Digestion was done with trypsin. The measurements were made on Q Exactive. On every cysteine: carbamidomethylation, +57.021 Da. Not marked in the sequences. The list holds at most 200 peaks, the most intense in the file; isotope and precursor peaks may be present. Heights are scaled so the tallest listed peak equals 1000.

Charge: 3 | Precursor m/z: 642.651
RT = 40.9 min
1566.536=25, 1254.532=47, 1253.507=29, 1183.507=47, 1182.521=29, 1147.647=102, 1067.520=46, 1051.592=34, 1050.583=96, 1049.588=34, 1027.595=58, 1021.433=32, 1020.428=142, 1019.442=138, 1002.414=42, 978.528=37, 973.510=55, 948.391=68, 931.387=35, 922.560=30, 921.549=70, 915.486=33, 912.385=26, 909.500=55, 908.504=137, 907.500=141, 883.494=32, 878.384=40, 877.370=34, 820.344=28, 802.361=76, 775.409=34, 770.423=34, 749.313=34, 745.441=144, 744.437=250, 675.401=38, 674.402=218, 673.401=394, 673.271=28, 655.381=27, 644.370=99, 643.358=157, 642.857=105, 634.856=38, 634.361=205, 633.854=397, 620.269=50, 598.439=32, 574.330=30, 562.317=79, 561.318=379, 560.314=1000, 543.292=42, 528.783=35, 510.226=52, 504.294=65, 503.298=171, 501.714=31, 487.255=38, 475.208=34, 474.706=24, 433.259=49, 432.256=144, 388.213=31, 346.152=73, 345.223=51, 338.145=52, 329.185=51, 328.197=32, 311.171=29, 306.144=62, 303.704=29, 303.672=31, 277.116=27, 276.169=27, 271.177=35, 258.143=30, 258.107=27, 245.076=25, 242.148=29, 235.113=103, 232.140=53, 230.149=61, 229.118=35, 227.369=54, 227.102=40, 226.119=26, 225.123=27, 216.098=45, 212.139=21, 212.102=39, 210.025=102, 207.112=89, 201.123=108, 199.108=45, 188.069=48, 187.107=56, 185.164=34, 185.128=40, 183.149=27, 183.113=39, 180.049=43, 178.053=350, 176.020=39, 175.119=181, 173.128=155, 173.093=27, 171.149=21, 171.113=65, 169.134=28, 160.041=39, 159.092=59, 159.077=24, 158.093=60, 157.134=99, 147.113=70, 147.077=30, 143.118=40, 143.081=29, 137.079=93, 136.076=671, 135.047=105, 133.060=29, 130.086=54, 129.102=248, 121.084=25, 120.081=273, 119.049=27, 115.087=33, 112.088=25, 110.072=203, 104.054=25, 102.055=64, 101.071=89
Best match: FKNDDEQAAYALGASLGR
Conf.: secure, 99%
Modified residues: none; Elemental formula: C83H128N24O29; Theoretical neutral mass: 1924.9279 Da; Bond coverage: 14 of 17; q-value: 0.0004; Observed mass: 1924.931 Da; Residues the ladder does not order: F1-K2, N3-D5
Assigned peaks: 101.071 imm. Q, 102.055 imm. E, 112.088 imm. R-NH3, 115.087 internal AA-CO, 120.081 imm. F, 121.084 imm. F iso1, 136.076 imm. Y, 137.079 imm. Y iso1, 143.081 internal AA, 143.118 internal LG-CO, 157.134 internal AL-CO, 158.093 y1-NH3, 159.077 internal AS, 171.113 internal LG, 173.128 internal SL-CO, 175.119 y1, 183.113 internal SL-H2O, 185.128 internal AL, 201.123 internal SL, 216.098 internal GAS, 232.140 y2, 242.148 internal ALG, 245.076 internal DE, 258.107 internal EQ, 258.143 internal SLG, 276.169 b2, 306.144 internal AAY, 328.197 y3-NH3, 329.185 internal LGAS, 345.223 y3, 432.256 y4, 433.259 y4 iso1, 474.706 b8²⁺, 501.714 b9-NH3²⁺, 503.298 y5, 510.226 b9²⁺, 543.292 y6-NH3, 560.314 y6, 561.318 y6 iso1, 562.317 y6 iso2, 620.269 b5, 655.381 y7-H2O, 673.401 y7, 674.402 y7 iso1, 675.401 y7 iso2, 744.437 y8, 745.441 y8 iso1, 749.313 b6, 877.370 b7, 907.500 y9, 908.504 y9 iso1, 909.500 y9 iso2, 931.387 b8-NH3, 978.528 y10, 1002.414 b9-NH3, 1019.442 b9, 1049.588 y11, 1182.521 b10